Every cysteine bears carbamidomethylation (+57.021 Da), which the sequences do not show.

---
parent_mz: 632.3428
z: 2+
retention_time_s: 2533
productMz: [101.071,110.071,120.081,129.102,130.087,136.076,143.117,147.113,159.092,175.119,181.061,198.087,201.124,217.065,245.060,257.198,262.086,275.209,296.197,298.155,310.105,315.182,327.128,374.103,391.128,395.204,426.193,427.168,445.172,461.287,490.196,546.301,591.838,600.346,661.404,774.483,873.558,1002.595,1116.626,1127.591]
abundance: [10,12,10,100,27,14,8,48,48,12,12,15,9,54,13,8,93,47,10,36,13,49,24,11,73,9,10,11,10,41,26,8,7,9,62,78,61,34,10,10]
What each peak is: 147.113 = y1 | 275.209 = y2 | 461.287 = y3 | 661.404 = y5 | 774.483 = y6 | 873.558 = y7 | 1002.595 = y8 | 262.086 = b2 | 391.128 = b3 | 490.196 = b4 | 129.102 = y1-H2O | 130.087 = y1-NH3 | 257.198 = y2-H2O | 198.087 = b2-CH4SO | 245.060 = b2-NH3 | 327.128 = b3-CH4SO | 374.103 = b3-NH3 | 600.346 = parent-CH4SO++ | 201.124 = int. IS | 315.182 = int. WK | 159.092 = Imm-W
ID: M(ox)NEVISLWKK - near certain
PTMs: oxidation on M1
Formula: C57H94N14O16S
Calculated monoisotopic mass: 1262.6693 Da
Mass error: +1.4 ppm
Share of listed intensity explained: 77%
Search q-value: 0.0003
Taxon: Homo sapiens

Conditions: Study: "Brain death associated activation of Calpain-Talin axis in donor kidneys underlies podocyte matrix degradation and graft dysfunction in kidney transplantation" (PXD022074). Biological source: Homo sapiens. Sample conditions: run type: fraction series; material: kidney cortex biopsy, pooled; fraction: gel slice 04. Enzymatic digestion was performed using trypsin. Instrument used: Q Exactive HF.